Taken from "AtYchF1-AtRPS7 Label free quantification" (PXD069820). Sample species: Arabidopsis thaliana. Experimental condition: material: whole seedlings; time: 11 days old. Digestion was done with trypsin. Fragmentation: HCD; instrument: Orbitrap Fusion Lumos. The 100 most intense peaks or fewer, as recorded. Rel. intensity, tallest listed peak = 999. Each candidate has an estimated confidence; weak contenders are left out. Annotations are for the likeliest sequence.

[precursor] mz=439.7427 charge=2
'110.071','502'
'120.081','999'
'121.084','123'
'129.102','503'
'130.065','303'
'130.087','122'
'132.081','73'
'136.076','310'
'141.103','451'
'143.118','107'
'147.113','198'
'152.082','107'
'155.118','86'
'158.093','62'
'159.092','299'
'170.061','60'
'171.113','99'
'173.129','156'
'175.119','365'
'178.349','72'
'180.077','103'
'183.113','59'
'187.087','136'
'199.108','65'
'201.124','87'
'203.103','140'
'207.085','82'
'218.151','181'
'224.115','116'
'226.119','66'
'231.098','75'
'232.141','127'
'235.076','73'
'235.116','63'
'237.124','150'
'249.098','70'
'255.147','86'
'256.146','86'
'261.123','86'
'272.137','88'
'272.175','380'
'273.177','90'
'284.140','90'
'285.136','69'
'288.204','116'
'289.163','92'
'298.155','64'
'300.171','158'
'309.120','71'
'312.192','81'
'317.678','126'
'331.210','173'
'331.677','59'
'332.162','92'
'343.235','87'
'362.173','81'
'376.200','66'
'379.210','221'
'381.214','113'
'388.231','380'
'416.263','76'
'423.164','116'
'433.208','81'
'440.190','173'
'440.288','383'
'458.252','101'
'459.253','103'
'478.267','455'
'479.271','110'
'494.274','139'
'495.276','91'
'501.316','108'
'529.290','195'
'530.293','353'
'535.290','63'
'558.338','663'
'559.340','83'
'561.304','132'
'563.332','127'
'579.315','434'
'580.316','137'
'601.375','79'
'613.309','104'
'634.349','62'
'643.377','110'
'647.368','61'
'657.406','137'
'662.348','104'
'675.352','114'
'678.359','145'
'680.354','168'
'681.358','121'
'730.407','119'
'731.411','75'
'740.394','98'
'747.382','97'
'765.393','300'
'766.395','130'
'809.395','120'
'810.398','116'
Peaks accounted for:
147.113 y1+
218.151 y2+
381.214 y3+
478.267 y4+
579.315 y5+
765.393 y6+
300.171 b2+
129.102 y1-H2O+
130.087 y1-NH3+
201.124 y2-NH3+
561.304 y5-H2O+
747.382 y6-H2O+
272.175 a2+
332.162 PYA internal
362.173 TPY internal
433.208 TPYA internal
136.076 imm Y
159.092 imm W
273.177 a2+ iso1
479.271 y4+ iso1
580.316 y5+ iso1
766.395 y6+ iso1
Possible sequences:
- LWTPYAK - confident
Modifications: none | Monoisotopic mass: 877.4698 Da | Explained intensity: 28% | Bond coverage: 6 of 6 | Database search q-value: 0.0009 | Neutral mass: 877.471 Da | Order taken from the database: none
Likely also present: LQHPWVGIVNR, 3+, precursor 440.25. Ions: y1+ 175.119, y2+ 289.163, b3+ 379.210, y3+ 388.231, y4+ 501.316, y5+ 558.338, y6+ 657.406